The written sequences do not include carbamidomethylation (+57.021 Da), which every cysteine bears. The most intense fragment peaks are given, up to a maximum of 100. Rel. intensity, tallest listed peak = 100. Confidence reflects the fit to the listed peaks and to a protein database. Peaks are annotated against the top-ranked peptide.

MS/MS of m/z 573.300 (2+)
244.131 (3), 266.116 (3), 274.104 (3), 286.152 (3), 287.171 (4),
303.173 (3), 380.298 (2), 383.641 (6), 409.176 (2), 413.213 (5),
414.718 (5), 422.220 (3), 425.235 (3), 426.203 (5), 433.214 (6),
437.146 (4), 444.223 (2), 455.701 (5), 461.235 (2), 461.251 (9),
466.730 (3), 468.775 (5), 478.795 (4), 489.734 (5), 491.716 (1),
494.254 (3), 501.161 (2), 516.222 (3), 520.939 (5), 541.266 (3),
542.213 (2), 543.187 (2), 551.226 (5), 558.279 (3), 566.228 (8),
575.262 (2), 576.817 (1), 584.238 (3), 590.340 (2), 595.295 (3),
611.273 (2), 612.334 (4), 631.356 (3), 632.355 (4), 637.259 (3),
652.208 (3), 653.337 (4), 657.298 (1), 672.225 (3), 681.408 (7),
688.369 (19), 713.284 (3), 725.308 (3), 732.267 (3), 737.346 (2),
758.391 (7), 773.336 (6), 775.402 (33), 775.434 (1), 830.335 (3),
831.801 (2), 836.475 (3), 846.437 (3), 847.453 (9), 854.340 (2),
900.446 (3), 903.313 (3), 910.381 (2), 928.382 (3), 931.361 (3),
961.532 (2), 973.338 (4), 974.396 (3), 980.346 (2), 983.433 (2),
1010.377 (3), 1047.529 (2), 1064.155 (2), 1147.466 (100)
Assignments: 414.718 [y9-H2O++]; 444.223 [y4-NH3]; 461.251 [y4]; 631.356 [y6]; 688.369 [y7]; 758.391 [y8-NH3]; 775.402 [y8]; 846.437 [y9]; 900.446 [b10]
Peptide: ADLASGAVSQAR
Estimated confidence: 99%
Formula: C46H80N16O18
Explained intensity: 20%
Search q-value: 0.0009
Protein: Beta-glucosidase (CCNA_01019, A0A0H3C8F1)
Organism: Caulobacter vibrioides
Stretches of unproven order: A1-L3, A7-V8, S9-Q10, A11-R12

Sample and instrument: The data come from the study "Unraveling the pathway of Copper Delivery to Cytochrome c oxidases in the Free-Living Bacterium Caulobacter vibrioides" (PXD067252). Material from Caulobacter vibrioides NA1000 was analysed. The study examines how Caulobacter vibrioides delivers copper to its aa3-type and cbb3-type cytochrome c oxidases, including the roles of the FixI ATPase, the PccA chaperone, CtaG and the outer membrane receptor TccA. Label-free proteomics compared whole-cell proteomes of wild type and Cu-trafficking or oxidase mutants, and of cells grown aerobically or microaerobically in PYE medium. Enzyme: trypsin. Which instrument? timsTOF Pro.